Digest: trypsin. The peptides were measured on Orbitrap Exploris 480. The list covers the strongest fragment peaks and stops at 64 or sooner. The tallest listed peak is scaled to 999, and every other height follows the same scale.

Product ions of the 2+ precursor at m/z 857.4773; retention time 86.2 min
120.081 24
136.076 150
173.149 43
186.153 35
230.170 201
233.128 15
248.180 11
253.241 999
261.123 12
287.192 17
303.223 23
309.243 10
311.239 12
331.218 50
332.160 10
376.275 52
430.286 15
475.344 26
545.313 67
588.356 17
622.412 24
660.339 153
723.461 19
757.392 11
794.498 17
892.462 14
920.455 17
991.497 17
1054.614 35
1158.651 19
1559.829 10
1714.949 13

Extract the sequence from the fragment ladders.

The precursor ion at m/z 857.4773 carries charge 2+, so its neutral mass is 1712.940 Da.

y ions read from the C-terminal end; the starting point is water plus a proton (19.018):
y1 376.275: +357.257 = K(+229.16)
y2 475.344: +99.069 = V
y3 622.412: +147.068 = F
y4 723.461: +101.049 = T
y5 794.498: +71.037 = A
y7 1054.614: +260.116 = a gap that could be L/I + M(+15.99), or P + Y
Spacing between the final y ion and MH+: 659.33 = an unassigned stretch

Starting from a proton (1.007), the b series reads from the N-terminus:
b1 331.218: +330.211 = T with the terminal +229.16
b2 430.286: +99.068 = V
b3 545.313: +115.027 = D
b4 660.339: +115.026 = D
b5 757.392: +97.053 = P
b6 920.455: +163.063 = Y
b7 991.497: +71.042 = A

Spectrum assigned to [+229.1629]-TVDDPYATFVK[+229.1629] (calc. 1712.939 Da).

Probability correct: 0.99
Ion assignments:
120.081 F immonium
136.076 Y immonium
230.170 cleaved tag
303.223 a1
331.218 b1
332.160 PYA internal
376.275 y1
430.286 b2
475.344 y2
545.313 b3
622.412 y3
660.339 b4
723.461 y4
757.392 b5
794.498 y5
892.462 a6
920.455 b6
991.497 b7
1054.614 y7